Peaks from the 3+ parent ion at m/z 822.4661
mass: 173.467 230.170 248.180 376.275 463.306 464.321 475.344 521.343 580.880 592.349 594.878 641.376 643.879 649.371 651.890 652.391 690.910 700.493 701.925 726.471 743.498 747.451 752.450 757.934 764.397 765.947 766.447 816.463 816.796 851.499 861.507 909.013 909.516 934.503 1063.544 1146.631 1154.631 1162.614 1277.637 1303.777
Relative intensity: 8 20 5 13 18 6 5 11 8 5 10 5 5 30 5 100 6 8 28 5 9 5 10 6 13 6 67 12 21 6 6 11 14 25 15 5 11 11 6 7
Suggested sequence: (tmt)-IK(tmt)LNNFDVELGDGESK(tmt), probability 99%
Modified residues: a TMT 6/10/11-plex tag on the N-terminus, a TMT 6/10/11-plex tag on K2 and a TMT 6/10/11-plex tag on K16 | Monoisotopic mass: 2464.3782 Da | Bond coverage: 11 of 15 | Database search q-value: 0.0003 | Protein: asparagine--tRNA ligase (CTHT_0069950, G0SHG6) | Residues whose order the peaks leave open: I1-N4, L10-G11
Peak labels: 376.275 y_1; 463.306 y_2; 592.349 y_3; 649.371 y_4; 764.397 y_5; 934.503 y_7; 1063.544 y_8; 1162.614 y_9; 1277.637 y_10; 464.321 b_4++; 521.343 b_5++; 594.878 b_6++; 1303.777 b_7; 652.391 b_7++; 701.925 b_8++; 766.447 b_9++; 851.499 b_11++; 909.013 b_12++; 643.879 b_7-NH3++; 757.934 b_9-NH3++; 816.463 parent-H2O+++; 816.796 parent-NH3+++; 230.170 intact tag; 909.516 b_12++ isotope

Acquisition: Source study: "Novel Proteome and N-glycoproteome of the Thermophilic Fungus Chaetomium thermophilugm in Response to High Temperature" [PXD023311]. The sample originates from Thermochaetoides thermophila. Sample conditions: strain: CGMCC 3.17990; material: mycelium; medium: CCM medium; time: 3 days growth; temperature: 30, 50 and 55 °C mixed in one TMT set; fraction: 18. Proteins were cut into peptides with trypsin. MS instrument: Q Exactive Plus | fragmentation: HCD.